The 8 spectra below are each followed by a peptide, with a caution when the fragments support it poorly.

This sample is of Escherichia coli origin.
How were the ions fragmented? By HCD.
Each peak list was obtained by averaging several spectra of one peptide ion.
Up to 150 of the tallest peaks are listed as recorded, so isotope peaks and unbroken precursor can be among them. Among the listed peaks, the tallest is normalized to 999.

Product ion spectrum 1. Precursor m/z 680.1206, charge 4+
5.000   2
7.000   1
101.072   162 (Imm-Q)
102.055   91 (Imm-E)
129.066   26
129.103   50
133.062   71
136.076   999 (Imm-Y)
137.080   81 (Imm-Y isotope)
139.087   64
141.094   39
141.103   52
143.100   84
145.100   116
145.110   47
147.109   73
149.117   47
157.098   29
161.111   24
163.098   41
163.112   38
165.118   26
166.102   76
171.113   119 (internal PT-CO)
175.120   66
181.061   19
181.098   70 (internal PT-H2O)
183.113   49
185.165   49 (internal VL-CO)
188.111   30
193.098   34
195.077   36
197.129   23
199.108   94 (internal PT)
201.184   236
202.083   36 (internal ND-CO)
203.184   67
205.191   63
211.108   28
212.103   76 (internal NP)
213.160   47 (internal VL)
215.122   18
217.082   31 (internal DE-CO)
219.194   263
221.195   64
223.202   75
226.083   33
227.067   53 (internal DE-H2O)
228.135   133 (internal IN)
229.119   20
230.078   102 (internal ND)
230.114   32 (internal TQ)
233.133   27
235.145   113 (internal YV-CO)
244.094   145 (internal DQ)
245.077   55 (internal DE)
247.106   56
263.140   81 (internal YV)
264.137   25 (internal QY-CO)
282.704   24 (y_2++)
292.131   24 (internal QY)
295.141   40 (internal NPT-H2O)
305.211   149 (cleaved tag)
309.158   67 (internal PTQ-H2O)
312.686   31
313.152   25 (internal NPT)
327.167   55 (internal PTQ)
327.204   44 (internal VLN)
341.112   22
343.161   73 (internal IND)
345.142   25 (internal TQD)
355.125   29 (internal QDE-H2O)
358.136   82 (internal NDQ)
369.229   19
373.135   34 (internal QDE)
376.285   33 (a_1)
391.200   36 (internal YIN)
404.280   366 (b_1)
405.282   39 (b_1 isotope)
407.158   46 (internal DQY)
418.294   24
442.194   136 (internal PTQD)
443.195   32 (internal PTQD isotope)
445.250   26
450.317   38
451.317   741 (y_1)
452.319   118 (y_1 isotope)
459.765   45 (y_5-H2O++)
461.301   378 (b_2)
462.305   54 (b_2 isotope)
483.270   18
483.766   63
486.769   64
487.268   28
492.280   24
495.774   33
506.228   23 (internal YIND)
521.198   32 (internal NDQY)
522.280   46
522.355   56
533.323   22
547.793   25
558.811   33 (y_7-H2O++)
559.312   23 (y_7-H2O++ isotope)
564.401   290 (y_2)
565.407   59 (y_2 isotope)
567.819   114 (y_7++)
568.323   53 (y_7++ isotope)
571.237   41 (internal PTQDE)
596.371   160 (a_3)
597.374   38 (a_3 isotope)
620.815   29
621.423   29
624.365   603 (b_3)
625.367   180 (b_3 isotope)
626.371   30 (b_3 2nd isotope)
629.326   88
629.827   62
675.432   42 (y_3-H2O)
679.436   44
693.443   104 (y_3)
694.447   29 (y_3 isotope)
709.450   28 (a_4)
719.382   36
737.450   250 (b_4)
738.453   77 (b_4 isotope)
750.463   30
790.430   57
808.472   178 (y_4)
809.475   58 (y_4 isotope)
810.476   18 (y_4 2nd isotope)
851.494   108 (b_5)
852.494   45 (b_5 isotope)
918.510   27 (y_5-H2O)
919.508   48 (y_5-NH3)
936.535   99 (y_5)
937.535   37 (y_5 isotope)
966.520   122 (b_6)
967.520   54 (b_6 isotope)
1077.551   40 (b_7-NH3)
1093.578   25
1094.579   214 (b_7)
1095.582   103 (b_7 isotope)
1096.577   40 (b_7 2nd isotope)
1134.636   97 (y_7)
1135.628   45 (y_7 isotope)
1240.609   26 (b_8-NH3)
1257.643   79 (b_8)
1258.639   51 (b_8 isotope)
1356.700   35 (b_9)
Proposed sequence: (+304.21)-VGYINDQYVLNPTQDELK(+304.21) [very high]
Monoisotopic mass: 2716.4533 Da
Bonds covered: 15 of 17
From protein: Polyribonucleotide nucleotidyltransferase (pnp, P05055)
Order taken from the database: L10-N11, P12-T13

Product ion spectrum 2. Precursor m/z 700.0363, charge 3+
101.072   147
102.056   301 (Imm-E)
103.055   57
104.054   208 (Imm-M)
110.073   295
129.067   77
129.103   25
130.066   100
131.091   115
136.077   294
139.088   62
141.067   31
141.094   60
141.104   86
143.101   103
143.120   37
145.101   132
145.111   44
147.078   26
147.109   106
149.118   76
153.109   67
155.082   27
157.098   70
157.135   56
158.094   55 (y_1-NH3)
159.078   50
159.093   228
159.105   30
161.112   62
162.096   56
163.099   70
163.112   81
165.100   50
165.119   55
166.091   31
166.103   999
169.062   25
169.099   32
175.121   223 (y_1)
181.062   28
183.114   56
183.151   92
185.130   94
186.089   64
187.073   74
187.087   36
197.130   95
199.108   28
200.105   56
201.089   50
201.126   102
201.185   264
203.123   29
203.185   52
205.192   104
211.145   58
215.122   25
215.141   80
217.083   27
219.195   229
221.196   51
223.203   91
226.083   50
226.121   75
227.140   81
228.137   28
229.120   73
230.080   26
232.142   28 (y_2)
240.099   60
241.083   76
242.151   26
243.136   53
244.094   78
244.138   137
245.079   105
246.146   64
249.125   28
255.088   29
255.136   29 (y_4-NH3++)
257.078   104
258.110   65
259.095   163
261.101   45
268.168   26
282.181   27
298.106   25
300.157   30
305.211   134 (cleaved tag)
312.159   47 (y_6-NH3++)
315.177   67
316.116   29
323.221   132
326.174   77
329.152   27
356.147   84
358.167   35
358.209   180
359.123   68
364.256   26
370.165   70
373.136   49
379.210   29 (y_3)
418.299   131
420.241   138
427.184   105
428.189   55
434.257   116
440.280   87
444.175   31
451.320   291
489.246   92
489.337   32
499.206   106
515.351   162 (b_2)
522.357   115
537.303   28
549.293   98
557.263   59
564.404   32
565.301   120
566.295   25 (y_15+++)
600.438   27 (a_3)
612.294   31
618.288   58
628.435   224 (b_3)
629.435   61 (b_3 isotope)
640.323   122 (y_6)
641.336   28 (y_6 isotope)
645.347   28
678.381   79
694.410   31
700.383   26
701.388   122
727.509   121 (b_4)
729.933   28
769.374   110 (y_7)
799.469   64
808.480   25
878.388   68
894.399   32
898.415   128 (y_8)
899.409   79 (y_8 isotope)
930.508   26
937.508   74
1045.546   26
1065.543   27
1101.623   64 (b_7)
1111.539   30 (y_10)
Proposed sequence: (+304.21)-PLIVMENVEEGGFFGR [high]
Monoisotopic mass: 2097.0872 Da
Bonds covered: 12 of 15
From protein: D-alanyl-D-alanine carboxypeptidase DacC (dacC, P08506)
Order taken from the database: M5-E6, G11-F13

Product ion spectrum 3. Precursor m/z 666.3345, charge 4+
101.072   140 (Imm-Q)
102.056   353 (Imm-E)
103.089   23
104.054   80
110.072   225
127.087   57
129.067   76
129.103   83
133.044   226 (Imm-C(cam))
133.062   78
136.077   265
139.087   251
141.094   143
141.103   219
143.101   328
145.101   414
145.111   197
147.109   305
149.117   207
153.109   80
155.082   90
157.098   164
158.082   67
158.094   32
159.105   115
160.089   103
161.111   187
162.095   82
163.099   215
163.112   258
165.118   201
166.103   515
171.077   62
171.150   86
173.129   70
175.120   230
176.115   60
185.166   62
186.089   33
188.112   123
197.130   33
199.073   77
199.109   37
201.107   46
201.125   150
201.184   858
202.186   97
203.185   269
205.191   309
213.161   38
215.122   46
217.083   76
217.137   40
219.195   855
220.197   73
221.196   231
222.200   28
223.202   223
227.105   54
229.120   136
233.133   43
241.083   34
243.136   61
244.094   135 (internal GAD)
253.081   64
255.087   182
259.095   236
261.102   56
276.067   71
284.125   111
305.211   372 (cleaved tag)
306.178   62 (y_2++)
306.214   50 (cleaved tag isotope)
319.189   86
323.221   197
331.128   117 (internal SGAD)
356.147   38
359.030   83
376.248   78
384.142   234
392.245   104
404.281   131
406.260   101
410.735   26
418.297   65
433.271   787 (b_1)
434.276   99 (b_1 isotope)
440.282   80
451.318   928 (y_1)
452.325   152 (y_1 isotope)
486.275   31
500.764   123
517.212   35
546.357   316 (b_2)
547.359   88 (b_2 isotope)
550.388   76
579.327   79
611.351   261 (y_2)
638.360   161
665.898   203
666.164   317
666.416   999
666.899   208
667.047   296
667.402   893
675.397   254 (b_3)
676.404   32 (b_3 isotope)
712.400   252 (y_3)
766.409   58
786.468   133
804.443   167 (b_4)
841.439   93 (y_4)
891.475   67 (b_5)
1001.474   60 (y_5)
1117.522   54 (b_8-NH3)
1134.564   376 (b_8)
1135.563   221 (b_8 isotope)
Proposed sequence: (+304.21)-QIEESGADLVVTDC(+57.02)ETC(+57.02)K(+304.21) [very high]
Monoisotopic mass: 2661.3087 Da
Bonds covered: 11 of 17
From protein: Anaerobic glycerol-3-phosphate dehydrogenase subunit C (glpC, P0A996)
Order taken from the database: G6-D8, L9-D13

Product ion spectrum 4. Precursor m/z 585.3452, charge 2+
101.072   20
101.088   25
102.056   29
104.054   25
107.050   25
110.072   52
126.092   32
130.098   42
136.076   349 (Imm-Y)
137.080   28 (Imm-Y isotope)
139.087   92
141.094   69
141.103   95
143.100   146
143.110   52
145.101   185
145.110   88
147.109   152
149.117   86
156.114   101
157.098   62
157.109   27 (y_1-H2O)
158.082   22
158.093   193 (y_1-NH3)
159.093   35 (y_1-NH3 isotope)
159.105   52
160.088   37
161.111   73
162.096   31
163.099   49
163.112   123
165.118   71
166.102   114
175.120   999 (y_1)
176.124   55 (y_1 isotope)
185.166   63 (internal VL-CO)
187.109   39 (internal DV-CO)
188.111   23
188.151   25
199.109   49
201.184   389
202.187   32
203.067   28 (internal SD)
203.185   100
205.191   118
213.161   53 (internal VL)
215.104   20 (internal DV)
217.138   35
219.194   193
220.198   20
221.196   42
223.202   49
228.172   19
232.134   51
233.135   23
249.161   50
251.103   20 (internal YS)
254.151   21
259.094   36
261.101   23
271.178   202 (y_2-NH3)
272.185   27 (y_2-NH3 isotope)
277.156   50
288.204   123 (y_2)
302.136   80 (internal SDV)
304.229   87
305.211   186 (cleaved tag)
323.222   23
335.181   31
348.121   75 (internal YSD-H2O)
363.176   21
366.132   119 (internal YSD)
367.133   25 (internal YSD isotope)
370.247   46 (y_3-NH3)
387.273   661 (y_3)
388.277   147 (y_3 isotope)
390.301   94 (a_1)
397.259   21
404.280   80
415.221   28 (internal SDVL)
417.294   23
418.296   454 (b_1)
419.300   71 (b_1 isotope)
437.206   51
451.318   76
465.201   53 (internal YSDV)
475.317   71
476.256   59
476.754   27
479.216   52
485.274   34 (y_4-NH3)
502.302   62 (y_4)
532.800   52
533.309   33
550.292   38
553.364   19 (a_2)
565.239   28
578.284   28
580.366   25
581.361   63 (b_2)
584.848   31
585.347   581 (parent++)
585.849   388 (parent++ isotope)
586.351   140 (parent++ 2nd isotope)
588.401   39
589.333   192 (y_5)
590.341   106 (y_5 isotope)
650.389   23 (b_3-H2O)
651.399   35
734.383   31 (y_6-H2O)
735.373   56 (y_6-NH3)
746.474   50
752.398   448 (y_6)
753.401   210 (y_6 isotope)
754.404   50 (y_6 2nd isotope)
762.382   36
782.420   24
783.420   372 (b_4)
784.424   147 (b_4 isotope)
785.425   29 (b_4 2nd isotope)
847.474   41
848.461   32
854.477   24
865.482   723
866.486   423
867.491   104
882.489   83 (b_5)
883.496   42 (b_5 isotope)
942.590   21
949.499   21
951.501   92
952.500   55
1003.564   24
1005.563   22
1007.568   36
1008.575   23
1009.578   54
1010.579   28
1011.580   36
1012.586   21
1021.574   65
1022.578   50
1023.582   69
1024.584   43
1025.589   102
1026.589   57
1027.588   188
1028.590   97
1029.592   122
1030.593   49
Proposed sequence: (+304.21)-IYSDVLR [very high]
Monoisotopic mass: 1168.6759 Da
Bonds covered: 6 of 6
From protein: CTP synthase (pyrG, P0A7E5)
Order taken from the database: none

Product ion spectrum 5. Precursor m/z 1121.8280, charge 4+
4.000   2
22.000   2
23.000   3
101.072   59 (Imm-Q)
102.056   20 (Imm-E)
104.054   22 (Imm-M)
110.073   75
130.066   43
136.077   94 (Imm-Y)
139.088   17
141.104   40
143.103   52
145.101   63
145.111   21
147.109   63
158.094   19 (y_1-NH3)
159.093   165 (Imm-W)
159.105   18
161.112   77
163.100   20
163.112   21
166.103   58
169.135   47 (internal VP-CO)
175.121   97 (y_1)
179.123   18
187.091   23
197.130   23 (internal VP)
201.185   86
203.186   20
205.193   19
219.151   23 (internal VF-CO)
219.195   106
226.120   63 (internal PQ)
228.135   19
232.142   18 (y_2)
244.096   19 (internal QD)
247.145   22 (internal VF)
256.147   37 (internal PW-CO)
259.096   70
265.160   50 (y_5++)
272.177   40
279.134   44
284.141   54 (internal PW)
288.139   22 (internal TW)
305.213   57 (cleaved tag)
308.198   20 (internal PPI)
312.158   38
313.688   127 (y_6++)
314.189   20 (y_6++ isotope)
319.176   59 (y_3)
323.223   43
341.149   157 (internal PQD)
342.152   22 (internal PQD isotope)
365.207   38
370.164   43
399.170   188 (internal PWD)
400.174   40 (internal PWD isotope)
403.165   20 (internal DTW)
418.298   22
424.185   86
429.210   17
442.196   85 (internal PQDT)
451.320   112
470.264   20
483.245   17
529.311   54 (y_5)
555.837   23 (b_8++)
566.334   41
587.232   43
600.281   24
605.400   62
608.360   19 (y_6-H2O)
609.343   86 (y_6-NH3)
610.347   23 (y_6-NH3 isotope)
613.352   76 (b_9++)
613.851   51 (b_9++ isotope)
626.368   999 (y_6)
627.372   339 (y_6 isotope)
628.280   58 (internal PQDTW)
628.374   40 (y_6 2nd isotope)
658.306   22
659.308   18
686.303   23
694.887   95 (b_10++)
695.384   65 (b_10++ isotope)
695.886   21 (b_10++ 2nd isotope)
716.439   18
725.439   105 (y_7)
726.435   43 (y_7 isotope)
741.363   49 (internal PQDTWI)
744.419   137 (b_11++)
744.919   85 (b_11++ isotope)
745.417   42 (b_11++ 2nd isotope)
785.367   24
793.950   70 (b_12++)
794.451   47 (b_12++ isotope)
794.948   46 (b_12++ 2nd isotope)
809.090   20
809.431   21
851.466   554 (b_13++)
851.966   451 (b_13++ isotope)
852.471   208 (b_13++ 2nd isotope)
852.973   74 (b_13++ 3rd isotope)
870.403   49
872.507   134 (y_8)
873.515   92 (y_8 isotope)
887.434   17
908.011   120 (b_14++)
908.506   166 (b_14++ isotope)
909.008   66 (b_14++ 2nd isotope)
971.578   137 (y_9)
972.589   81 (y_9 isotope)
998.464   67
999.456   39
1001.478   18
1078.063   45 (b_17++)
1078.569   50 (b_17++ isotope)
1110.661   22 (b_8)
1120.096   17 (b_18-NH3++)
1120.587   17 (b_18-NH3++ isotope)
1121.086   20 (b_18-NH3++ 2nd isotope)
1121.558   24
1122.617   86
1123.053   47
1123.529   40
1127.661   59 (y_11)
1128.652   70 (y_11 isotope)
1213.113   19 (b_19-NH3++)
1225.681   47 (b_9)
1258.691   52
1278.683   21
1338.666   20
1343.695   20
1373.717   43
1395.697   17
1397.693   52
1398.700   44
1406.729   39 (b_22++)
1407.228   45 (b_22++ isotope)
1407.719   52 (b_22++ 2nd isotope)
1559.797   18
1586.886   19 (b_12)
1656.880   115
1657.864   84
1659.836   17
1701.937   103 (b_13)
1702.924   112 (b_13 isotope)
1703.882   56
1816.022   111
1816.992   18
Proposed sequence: (+304.21)-PAGRPLVDDYVVDIPQDTWIEQPWDM(+15.99)GVVFVPPISGR [low]; else (+304.21)-PAGRPLVDDYVVDIPQDTW(+15.99)IEQPWDMGVVFVPPISGR [very low]; else (+304.21)-PAGRPLVDDYVVDIPQDTWIEQPW(+15.99)DMGVVFVPPISGR [very low]
From protein: Xanthine-guanine phosphoribosyltransferase (gpt, P0A9M5)

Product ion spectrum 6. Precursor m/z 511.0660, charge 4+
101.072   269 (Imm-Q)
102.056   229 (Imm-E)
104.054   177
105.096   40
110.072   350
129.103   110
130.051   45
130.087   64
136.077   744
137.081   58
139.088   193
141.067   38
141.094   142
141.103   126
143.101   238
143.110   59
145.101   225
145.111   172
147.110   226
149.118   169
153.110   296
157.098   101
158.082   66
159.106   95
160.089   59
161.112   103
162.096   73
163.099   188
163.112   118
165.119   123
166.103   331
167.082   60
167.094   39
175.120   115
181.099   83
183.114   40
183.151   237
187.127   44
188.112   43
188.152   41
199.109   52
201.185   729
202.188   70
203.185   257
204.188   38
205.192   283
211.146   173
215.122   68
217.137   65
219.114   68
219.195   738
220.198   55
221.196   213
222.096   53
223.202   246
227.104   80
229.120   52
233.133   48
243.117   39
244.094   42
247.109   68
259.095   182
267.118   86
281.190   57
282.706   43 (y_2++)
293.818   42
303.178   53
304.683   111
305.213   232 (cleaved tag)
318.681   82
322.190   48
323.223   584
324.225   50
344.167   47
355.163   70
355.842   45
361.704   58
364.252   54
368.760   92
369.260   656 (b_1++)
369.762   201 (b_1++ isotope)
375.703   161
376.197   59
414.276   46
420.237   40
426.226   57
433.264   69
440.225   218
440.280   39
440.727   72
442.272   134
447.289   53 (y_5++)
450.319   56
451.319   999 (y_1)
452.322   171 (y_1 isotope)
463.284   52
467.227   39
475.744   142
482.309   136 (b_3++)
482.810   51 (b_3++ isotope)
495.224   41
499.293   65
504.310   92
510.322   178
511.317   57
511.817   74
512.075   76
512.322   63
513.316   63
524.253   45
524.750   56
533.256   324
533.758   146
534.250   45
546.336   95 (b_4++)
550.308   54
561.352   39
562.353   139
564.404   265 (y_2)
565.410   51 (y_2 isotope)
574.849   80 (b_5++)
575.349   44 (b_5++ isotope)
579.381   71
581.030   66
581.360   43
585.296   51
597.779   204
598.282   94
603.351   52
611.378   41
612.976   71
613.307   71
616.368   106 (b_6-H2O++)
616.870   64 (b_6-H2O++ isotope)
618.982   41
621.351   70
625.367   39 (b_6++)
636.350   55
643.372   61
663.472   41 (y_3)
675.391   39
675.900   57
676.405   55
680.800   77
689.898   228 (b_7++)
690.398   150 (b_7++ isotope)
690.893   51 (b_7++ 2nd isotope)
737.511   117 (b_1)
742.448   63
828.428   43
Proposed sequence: (+304.21)-K(+304.21)PEQGTEVLK(+304.21) [very high]
Monoisotopic mass: 2040.2347 Da
Bonds covered: 8 of 9
From protein: Phosphate-binding protein PstS (pstS, P0AG82)
Order taken from the database: P2-E3

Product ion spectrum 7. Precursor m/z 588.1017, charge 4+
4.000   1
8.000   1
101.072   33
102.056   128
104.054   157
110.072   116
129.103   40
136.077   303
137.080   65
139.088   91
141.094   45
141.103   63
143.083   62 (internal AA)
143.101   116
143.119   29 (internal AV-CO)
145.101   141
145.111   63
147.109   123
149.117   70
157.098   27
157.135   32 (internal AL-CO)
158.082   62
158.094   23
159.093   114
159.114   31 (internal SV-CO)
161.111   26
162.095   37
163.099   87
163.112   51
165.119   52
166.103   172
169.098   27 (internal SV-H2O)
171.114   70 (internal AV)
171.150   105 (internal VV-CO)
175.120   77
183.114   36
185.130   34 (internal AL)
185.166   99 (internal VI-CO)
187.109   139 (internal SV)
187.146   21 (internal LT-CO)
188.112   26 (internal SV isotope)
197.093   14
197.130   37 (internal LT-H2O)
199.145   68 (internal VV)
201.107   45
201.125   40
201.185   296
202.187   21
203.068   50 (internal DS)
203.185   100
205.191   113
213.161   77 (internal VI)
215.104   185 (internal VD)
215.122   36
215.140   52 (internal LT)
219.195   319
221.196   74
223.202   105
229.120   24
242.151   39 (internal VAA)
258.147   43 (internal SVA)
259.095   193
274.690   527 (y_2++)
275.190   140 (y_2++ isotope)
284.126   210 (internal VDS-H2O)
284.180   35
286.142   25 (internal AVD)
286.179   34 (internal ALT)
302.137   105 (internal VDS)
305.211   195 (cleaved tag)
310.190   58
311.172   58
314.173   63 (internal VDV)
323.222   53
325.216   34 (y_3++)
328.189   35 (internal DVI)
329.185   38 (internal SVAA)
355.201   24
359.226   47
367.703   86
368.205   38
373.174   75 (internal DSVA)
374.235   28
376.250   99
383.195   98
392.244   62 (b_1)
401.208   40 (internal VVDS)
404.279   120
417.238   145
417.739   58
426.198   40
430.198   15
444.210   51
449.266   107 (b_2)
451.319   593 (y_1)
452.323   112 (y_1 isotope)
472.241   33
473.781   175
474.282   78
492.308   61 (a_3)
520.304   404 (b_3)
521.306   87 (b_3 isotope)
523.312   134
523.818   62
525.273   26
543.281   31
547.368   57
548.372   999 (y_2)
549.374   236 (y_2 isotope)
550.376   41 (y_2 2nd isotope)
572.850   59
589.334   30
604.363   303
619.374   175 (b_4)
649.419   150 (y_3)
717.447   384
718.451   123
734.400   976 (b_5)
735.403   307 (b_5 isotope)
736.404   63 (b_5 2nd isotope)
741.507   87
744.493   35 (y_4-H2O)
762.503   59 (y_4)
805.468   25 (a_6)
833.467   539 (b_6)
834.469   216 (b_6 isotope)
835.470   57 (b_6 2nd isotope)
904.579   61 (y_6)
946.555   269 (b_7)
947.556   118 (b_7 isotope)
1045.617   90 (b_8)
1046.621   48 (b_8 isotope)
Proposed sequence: (+304.21)-SGAVDVIVVDSVAALTPK(+304.21) [very high]
Monoisotopic mass: 2348.3776 Da
Bonds covered: 13 of 17
From protein: Protein RecA (recA, P0A7G6)
Order taken from the database: V9-V12

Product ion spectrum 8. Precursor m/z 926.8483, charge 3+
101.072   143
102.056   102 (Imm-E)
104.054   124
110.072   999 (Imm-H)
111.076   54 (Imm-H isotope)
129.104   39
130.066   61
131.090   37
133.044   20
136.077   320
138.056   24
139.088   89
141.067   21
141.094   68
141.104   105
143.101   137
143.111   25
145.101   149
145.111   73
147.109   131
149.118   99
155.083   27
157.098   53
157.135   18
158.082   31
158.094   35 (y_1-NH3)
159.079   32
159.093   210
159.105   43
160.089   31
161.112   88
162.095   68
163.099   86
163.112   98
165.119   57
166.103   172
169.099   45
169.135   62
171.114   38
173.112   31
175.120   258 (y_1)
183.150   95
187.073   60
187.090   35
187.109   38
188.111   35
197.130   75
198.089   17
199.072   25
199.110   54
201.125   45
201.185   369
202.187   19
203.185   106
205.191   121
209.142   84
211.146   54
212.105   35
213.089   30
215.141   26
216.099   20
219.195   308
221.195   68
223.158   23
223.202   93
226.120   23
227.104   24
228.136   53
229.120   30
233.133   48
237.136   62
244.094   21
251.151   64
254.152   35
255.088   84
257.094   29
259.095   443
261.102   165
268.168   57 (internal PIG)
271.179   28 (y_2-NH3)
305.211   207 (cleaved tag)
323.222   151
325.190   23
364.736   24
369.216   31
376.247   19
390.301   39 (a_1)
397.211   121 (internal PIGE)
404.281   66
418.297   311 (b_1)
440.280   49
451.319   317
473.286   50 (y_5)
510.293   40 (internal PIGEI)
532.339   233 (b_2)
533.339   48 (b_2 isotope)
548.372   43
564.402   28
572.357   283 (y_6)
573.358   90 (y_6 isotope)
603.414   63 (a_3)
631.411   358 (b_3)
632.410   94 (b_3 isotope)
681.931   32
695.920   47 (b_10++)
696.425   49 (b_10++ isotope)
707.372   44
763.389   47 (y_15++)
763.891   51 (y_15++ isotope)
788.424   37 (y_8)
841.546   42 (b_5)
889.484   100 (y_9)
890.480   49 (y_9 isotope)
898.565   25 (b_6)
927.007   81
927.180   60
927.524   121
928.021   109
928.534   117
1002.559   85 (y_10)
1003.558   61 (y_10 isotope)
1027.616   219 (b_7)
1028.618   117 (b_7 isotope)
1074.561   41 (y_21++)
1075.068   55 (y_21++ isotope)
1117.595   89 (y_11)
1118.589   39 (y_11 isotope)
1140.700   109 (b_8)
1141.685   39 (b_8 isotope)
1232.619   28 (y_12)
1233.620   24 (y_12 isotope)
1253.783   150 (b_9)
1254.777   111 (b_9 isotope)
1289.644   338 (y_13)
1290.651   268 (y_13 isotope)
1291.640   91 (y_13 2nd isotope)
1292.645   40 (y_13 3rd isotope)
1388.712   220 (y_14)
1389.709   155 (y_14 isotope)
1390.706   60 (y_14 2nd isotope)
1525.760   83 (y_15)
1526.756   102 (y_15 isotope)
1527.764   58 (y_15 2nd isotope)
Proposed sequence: (+304.21)-LNVPIGEILHVGDDLTTDVGGAIR [very high]
Monoisotopic mass: 2777.5230 Da
Bonds covered: 18 of 23
From protein: 5-amino-6-(5-phospho-D-ribitylamino)uracil phosphatase YigB (yigB, P0ADP0)
Order taken from the database: P4-I5, T17-D18, G20-I23